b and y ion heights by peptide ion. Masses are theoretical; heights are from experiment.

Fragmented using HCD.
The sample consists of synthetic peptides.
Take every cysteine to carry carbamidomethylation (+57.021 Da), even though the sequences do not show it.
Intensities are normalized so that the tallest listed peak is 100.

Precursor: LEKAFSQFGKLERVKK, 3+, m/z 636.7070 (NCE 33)
[147.113, 44] = y1
[243.134, 24] = b2
[275.208, 13] = y2
[371.229, 7] = b3
[374.276, 3] = y3
[386.756, 4] = y6²⁺
[442.266, 15] = b4
[450.803, 3] = y7²⁺
[476.250, 3] = b8²⁺
[479.314, 3] = y8²⁺
[530.377, 7] = y4
[552.848, 8] = y9²⁺
[568.809, 4] = b10²⁺
[616.877, 5] = y10²⁺
[625.351, 5] = b11²⁺
[659.420, 22] = y5
[660.393, 33] = y11²⁺
[676.366, 4] = b6
[733.928, 46] = y12²⁺
[769.446, 100] = y13²⁺
[772.504, 31] = y6
[817.457, 20] = b14²⁺
[833.494, 68] = y14²⁺
[881.504, 5] = b15²⁺
[898.015, 37] = y15²⁺
[957.620, 26] = y8
[1104.689, 13] = y9
[1319.779, 6] = y11

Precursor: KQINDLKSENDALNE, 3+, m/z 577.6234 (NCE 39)
[148.060, 100] = y1
[257.161, 21] = b2
[262.103, 64] = y2
[370.245, 36] = b3
[484.288, 7] = b4
[528.788, 12] = b9²⁺
[585.809, 18] = b10²⁺
[599.315, 57] = b5
[643.323, 55] = b11²⁺
[678.841, 7] = b12²⁺
[712.399, 55] = b6
[840.494, 16] = b7
[1056.568, 4] = b9

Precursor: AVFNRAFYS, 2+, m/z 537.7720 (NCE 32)
[106.050, 10] = y1
[171.113, 17] = b2
[269.113, 19] = y2
[330.185, 1] = b6²⁺
[588.325, 10] = b5
[643.320, 5] = y5
[659.362, 18] = b6
[757.363, 22] = y6
[806.431, 50] = b7
[904.431, 100] = y7
[969.494, 8] = b8
[1003.500, 2] = y8

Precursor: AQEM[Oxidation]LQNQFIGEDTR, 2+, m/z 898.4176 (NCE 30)
[175.119, 6] = y1
[200.103, 26] = b2
[276.167, 50] = y2
[329.146, 18] = b3
[391.194, 21] = y3
[476.181, 19] = b4
[520.236, 9] = y4
[577.258, 100] = y5
[589.265, 13] = b5
[660.831, 1] = y11²⁺
[690.342, 37] = y6
[717.324, 8] = b6
[734.348, 2] = y12²⁺
[831.367, 5] = b7
[837.410, 43] = y7
[959.425, 6] = b8
[965.469, 21] = y8
[1079.512, 58] = y9
[1106.494, 5] = b9
[1207.570, 38] = y10
[1219.578, 3] = b10
[1320.654, 22] = y11
[1467.690, 6] = y12
[1596.732, 5] = y13